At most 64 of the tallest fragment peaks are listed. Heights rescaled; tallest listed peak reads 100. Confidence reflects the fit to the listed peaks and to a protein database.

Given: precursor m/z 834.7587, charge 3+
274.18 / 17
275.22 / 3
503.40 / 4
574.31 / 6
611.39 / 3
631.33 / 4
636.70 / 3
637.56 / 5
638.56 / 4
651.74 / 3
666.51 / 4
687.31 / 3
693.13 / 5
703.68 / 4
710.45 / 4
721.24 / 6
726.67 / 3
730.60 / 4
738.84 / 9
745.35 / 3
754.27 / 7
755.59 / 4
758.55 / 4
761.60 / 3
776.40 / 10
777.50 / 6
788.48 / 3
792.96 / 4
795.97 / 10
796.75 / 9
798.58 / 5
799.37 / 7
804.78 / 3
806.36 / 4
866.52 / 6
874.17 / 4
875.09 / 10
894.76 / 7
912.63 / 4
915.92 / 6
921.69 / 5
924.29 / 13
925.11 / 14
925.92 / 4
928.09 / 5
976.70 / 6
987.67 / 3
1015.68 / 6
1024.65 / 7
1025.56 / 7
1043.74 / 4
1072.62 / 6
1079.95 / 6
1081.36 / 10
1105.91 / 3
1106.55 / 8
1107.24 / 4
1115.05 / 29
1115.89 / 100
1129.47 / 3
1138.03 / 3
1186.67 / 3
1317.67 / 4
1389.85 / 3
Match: DLIITVVSAMGEEIALAC[Carbamidomethyl]RDAPSA (confidence 90%)
Molecular formula: C106H180N28O37S2
Calculated monoisotopic mass: 2501.2506 Da
Mass error: +1.5 ppm
Explained intensity: 28%
From protein: Eukaryotic translation initiation factor 5A-2 (tif51b, Q9UST4)
Stretches of unproven order: D1-I3, T5-V6, S8-A9, G11-A17, C18-A21, P22-A24
Peak annotations:
- 274.18: y3
- 730.60: y14++
- 776.40: y7
- 777.50: y7 M+1
- 795.97: y15++
- 875.09: y17++
- 912.63: b9
- 924.29: y18++
- 1024.65: y20++
- 1043.74: b10
- 1081.36: y21++
- 1106.55: b21-NH3++ or b21-H2O++
- 1115.05: b21++

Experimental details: Taxonomy: Schizosaccharomyces pombe OY26. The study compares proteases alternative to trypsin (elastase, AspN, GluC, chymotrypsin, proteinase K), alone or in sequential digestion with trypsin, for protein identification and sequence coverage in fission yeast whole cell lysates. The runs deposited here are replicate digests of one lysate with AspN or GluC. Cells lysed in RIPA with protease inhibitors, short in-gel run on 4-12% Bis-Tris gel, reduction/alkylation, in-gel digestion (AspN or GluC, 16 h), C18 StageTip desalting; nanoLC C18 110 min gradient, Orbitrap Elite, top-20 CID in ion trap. Experimental condition: strain: oy26; material: whole cell lysate; extract: in-gel digest with AspN. Protein cleavage by Asp-N. Mass spectrometer: LTQ Orbitrap Elite. Fragmentation method: CID. Fragments were measured at unit resolution, so match them within 0.5 m/z.